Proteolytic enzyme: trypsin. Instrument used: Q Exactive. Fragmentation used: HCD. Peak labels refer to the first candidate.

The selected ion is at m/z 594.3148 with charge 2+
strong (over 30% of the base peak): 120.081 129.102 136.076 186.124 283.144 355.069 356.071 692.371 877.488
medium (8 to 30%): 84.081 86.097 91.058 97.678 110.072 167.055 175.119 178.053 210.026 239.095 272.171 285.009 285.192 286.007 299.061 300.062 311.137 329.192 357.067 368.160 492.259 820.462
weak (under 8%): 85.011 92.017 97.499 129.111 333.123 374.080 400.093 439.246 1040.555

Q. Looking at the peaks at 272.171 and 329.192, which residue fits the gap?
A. Gap 57.021: glycine (G), residue mass 57.021.

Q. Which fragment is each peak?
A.
ion	m/z
a2	283.144
immonium Y	136.076
y8	877.488
immonium F	120.081
y6	692.371
int. GK	186.124
b2	311.137
immonium K-NH3	84.081
y2	272.171
y1	175.119
y3	329.192
y4	492.259
int. GKV	285.192
y7	820.462
b3	368.160
y9	1040.555
y8^2	439.246

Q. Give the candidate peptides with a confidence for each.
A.
- FYGKVTYGPR (secure)